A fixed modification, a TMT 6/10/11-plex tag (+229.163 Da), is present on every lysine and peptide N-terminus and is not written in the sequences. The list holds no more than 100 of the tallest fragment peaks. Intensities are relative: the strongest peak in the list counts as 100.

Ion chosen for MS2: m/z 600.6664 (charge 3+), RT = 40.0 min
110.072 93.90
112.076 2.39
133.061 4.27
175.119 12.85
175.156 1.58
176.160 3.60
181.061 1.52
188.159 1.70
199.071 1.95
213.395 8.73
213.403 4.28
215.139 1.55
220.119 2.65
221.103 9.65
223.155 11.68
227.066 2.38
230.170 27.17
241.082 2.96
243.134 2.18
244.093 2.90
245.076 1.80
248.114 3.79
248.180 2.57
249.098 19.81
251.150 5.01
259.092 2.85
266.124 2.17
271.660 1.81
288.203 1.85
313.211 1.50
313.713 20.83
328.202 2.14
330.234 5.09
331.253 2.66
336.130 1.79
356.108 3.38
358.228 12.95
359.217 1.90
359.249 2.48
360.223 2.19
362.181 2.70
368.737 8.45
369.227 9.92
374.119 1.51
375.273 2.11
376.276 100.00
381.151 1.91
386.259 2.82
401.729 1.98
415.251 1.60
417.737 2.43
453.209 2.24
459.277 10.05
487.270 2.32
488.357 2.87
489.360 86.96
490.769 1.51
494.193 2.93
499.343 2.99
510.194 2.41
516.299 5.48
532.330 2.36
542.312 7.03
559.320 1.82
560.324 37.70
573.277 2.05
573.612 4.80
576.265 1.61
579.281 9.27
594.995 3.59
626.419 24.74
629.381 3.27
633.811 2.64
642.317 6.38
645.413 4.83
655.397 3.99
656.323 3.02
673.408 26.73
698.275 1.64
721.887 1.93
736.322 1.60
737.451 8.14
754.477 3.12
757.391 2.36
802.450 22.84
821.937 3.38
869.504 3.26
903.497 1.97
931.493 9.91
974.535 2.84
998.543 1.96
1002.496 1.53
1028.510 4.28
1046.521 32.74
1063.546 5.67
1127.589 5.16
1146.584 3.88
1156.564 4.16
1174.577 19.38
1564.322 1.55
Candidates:
- QTTIEEDQHIK | 0.99
Mods: only the fixed ones
Chemical formula: C72[13C]8H132N18[15N]2O26
Cleavages seen: 10 of 10
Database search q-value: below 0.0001
Measured neutral mass: 1798.977 Da
Order taken from the database: none
Peak labels: [(376.276, "y1+"), (489.360, "y2+"), (626.419, "y3+"), (313.713, "y3++"), (754.477, "y4+"), (869.504, "y5+"), (998.543, "y6+"), (1127.589, "y7+"), (721.887, "y10++"), (358.228, "b1+"), (459.277, "b2+"), (560.324, "b3+"), (673.408, "b4+"), (802.450, "b5+"), (931.493, "b6+"), (1046.521, "b7+"), (1174.577, "b8+"), (656.323, "b9++"), (359.249, "y1-NH3+"), (737.451, "y4-NH3+"), (369.227, "y4-NH3++"), (490.769, "y6-H2O++"), (542.312, "b3-H2O+"), (655.397, "b4-H2O+"), (1028.510, "b7-H2O+"), (1156.564, "b8-H2O+"), (330.234, "a1+"), (532.330, "a3+"), (645.413, "a4+"), (903.497, "a6+"), (1146.584, "a8+"), (594.995, "parent-NH3+++"), (215.139, "internal-TI"), (223.155, "internal-HI-CO"), (227.066, "internal-ED-H2O"), (241.082, "internal-EE-H2O"), (243.134, "internal-IE"), (244.093, "internal-DQ"), (245.076, "internal-ED"), (251.150, "internal-HI"), (259.092, "internal-EE"), (266.124, "internal-QH"), (356.108, "internal-EED-H2O"), (374.119, "internal-EED"), (381.151, "internal-DQH"), (510.194, "internal-EDQH"), (110.072, "H immonium"), (230.170, "whole tag")]

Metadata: The origin of the sample is Equus caballus. The enzyme used for digestion was trypsin. Mass spectrometer used: Q Exactive HF.